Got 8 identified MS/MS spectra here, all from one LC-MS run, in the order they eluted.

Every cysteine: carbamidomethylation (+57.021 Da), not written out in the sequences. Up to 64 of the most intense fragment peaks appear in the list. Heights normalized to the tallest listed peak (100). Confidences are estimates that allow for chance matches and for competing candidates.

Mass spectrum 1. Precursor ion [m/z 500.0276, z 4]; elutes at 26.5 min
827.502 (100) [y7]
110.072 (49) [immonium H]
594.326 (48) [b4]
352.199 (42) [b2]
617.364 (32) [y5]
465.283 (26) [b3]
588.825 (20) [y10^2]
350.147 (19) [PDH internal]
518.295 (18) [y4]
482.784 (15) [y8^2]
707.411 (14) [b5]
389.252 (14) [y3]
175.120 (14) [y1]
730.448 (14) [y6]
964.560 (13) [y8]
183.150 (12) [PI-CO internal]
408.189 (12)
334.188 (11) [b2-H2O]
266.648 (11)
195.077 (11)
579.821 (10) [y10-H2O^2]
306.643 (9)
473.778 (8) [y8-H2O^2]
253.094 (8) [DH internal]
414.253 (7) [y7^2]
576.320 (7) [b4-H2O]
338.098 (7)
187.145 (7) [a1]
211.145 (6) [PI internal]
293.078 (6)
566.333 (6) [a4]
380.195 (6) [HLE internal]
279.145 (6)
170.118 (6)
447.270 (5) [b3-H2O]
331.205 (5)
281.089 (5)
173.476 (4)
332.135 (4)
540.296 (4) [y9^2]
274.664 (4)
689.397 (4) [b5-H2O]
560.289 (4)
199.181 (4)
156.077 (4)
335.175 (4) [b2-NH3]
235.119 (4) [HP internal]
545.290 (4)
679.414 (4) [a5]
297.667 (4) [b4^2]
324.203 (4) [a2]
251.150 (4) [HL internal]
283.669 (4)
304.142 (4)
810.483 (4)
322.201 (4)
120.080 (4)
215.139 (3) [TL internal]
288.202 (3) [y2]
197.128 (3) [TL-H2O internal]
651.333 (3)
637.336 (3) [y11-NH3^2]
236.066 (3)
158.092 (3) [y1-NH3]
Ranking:
- K[hydroxyisobutyryl]HLEINPDHPIVETLR	0.90
Elemental formula: C89H145N25O27

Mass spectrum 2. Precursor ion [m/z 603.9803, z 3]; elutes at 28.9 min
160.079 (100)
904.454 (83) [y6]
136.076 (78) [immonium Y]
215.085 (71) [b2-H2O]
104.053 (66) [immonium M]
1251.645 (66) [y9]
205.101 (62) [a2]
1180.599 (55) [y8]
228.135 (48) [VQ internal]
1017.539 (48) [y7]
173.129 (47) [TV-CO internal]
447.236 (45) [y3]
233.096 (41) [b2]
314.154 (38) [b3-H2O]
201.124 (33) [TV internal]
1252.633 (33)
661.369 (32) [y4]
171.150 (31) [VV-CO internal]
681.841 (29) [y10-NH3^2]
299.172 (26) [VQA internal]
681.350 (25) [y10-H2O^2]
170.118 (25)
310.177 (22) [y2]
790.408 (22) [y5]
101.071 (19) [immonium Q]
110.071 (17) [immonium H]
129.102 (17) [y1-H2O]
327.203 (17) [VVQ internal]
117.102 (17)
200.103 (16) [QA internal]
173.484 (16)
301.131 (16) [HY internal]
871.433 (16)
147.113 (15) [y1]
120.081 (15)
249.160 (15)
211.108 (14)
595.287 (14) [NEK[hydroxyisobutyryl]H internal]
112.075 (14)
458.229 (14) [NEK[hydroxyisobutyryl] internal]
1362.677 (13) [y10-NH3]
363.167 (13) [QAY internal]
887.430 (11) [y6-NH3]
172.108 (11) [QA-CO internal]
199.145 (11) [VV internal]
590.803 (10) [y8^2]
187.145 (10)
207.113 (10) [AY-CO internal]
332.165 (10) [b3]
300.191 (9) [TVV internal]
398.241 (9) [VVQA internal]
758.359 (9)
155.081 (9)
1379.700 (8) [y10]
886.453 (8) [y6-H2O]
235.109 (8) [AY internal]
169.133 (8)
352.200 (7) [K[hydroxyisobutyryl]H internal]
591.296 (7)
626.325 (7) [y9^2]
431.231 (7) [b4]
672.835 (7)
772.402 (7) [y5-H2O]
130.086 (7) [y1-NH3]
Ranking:
- MTVVQAYINEK[hydroxyisobutyryl]HYK	0.90
Elemental formula: C82H128N20O24S

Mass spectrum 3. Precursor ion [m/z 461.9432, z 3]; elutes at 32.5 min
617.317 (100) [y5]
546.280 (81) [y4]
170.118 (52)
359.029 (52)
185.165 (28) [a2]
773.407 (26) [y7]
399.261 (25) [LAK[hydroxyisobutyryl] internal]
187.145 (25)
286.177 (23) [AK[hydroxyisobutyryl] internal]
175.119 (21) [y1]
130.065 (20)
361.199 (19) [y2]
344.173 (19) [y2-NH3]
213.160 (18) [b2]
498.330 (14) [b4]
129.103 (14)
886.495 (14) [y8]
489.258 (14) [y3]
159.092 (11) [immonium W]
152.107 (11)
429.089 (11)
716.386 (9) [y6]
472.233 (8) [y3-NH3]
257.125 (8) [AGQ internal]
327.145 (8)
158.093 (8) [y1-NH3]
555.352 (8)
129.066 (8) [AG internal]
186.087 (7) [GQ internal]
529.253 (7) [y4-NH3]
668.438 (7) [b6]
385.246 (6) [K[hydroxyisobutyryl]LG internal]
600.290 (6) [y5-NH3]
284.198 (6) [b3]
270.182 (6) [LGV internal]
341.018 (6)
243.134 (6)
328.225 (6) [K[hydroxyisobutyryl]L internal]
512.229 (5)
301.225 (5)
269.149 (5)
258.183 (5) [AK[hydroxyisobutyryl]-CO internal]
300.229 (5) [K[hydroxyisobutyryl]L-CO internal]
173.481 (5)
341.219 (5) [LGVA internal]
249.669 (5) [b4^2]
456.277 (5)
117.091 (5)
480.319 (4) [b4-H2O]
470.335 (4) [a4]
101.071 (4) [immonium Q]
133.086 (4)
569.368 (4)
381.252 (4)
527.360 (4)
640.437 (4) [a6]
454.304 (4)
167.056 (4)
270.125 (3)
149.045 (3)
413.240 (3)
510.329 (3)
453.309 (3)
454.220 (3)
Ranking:
- VLAK[hydroxyisobutyryl]LGVAGQWR	0.90
Elemental formula: C64H106N18O16

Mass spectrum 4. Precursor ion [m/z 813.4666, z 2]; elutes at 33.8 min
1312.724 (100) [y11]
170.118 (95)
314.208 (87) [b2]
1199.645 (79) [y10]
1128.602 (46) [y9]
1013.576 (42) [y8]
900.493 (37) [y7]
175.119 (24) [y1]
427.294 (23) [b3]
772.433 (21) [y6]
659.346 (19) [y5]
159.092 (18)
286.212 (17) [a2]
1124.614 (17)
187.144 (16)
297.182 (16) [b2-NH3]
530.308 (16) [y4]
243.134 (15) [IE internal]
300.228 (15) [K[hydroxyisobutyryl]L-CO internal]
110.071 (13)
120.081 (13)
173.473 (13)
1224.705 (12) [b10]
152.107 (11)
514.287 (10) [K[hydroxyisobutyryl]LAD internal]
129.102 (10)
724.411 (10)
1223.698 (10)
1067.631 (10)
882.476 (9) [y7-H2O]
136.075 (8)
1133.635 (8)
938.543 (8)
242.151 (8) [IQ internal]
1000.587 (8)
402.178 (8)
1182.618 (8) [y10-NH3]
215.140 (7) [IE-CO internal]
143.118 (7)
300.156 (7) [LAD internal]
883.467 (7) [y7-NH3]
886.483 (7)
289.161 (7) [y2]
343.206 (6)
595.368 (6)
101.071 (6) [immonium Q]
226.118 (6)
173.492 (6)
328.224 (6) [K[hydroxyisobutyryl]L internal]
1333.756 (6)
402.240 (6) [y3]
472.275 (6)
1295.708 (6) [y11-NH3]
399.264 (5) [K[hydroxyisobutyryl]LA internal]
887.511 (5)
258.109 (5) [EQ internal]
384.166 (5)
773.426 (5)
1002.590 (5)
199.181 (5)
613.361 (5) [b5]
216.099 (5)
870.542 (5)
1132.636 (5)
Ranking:
- VK[hydroxyisobutyryl]LADIQIEQLNR	0.90
Elemental formula: C71H124N20O23

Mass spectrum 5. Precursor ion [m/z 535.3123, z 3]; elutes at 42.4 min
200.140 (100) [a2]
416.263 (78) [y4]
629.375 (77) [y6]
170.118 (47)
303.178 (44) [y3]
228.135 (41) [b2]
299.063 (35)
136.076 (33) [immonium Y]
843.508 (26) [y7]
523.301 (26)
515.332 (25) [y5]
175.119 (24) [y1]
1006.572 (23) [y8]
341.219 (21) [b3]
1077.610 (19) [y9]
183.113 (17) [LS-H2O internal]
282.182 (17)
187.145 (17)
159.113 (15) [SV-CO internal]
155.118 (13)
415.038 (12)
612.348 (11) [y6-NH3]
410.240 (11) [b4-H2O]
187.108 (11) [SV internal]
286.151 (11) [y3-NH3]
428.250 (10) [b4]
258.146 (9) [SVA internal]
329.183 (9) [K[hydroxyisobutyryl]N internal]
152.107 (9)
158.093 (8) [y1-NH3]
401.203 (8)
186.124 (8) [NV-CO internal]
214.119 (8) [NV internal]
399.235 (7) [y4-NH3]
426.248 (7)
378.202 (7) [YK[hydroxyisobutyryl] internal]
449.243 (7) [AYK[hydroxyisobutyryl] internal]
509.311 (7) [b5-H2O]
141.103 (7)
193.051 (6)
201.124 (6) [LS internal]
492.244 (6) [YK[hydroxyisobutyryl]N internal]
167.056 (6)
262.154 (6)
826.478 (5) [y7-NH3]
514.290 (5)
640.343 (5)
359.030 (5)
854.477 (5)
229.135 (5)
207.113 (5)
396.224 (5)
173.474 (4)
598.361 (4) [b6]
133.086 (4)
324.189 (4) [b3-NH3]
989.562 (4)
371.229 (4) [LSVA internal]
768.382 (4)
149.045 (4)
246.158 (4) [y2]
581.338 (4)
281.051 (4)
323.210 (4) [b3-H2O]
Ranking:
- NLLSVAYK[hydroxyisobutyryl]NVIGAR	0.90
Elemental formula: C72H122N20O21

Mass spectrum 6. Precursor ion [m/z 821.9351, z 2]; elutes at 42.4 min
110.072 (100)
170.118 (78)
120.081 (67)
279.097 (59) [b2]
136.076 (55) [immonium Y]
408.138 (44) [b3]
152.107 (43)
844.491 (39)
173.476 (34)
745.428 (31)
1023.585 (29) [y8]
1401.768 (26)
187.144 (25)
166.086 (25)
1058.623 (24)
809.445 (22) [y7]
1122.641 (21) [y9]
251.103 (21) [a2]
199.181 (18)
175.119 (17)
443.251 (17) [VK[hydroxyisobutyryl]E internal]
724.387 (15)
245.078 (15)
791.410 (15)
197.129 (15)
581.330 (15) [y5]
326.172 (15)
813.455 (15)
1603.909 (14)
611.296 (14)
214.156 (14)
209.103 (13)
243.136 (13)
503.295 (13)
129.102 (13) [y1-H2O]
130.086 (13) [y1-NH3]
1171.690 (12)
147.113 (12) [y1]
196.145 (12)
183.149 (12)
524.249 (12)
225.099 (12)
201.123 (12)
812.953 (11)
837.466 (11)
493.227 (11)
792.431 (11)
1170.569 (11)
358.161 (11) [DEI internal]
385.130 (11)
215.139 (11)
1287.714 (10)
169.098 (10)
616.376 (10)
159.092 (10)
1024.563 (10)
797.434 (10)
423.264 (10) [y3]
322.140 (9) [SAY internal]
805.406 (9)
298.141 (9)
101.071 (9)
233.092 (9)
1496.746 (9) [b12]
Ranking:
- YDEIVK[hydroxyisobutyryl]EVSAYIK	0.90
Elemental formula: C76H119N15O25

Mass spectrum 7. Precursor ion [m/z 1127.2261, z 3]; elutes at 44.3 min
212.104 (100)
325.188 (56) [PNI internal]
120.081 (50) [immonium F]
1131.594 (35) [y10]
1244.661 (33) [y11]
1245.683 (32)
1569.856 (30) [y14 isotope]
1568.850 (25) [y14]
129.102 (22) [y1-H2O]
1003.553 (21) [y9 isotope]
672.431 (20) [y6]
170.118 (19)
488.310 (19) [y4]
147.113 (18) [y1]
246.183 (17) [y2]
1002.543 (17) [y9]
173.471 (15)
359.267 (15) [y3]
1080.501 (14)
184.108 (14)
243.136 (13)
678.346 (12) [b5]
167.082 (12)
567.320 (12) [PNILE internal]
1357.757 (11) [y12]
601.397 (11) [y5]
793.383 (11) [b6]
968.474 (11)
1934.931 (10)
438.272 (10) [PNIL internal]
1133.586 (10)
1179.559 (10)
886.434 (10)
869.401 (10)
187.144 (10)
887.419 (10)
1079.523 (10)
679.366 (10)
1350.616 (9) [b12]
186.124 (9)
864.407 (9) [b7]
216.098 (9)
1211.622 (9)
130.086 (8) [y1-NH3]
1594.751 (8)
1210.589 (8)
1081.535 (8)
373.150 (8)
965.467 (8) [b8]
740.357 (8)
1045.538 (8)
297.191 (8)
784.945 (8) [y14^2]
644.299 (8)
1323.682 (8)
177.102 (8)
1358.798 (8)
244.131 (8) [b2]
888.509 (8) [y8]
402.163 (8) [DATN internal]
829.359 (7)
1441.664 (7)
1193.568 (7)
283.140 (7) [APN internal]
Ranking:
- DKYGK[hydroxyisobutyryl]DATNVGDEGGFAPNILENSEALELVK	0.85
- none of these	0.15
Elemental formula: C147H231N37O54

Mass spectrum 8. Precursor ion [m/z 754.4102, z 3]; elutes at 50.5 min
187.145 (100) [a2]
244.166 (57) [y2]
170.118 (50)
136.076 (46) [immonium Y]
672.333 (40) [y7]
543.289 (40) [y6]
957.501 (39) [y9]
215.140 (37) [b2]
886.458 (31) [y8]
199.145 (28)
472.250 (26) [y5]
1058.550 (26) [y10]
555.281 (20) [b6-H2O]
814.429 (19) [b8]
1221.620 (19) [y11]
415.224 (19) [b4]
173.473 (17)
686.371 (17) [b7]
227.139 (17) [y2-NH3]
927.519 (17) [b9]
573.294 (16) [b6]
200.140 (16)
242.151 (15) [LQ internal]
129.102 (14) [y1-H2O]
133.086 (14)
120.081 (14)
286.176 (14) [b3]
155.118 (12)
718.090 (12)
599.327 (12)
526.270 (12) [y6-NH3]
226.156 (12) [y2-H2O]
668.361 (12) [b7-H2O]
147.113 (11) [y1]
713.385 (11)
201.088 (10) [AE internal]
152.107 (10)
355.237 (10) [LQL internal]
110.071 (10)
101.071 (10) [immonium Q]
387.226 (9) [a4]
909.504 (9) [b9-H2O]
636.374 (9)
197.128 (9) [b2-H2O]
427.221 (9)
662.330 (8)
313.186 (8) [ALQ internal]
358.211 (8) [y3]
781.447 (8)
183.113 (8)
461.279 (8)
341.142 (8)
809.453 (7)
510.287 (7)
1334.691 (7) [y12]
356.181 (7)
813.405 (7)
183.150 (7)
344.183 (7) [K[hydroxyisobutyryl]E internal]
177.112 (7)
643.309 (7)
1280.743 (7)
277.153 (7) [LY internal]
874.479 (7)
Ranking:
- TLAESALQLLYTAK[hydroxyisobutyryl]EAGGNPK	0.90
Elemental formula: C100H165N25O34

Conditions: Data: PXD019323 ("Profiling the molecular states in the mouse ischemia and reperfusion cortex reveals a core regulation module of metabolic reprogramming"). This sample is of Mus musculus origin. Brain tissue lysed in 8 M urea, reduced, alkylated, trypsin digested; lactylpeptides enriched with pan anti-lactyllysine antibody beads; nanoLC (EASY-nLC 1000, 15 cm C18) on Q Exactive Plus, DDA top 12. Enzyme: trypsin. Instrument: Q Exactive Plus (fragmentation by HCD).